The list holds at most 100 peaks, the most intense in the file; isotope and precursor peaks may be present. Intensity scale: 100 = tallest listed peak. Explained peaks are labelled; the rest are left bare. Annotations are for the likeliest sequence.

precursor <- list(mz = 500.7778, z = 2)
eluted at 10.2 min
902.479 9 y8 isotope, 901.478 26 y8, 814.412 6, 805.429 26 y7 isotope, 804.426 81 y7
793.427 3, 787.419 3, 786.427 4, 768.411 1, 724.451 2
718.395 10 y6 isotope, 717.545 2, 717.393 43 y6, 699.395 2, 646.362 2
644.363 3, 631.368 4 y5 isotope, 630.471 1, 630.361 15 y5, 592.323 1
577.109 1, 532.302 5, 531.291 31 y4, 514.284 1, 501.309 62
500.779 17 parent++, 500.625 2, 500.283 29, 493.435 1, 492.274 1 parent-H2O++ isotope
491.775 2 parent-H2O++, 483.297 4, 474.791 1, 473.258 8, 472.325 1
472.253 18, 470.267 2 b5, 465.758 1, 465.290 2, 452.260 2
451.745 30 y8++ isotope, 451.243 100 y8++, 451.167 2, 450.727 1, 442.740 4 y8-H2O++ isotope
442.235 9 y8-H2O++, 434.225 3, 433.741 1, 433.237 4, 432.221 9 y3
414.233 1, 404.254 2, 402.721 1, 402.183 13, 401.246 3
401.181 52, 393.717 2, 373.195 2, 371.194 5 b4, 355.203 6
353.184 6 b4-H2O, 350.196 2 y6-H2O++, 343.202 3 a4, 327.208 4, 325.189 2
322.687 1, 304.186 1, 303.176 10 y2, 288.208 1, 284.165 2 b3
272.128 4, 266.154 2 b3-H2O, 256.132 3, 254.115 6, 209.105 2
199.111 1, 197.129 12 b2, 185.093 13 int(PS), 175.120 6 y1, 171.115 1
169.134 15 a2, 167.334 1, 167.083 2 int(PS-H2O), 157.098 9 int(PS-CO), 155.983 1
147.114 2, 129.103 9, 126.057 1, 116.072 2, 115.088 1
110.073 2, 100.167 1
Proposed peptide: VPSSVVEQR, probability 99%
Calculated monoisotopic mass: 999.5349 Da; Share of listed intensity explained: 62%; Bonds covered: 8 of 8; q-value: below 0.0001; From protein: Trigger factor (tig, A0A4P6HLQ3); Position in protein: 49-57; Observed mass: 999.541 Da

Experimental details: The sample: material: cells; genotype: wild type; treatment: electron donor: ethanol; dose: 20 mM; medium: sulfate basal medium with cobalt and vitamin B12; time: mid-exponential phase. Digestion: trypsin. Instrument: Orbitrap Exploris 480; fragmentation: HCD.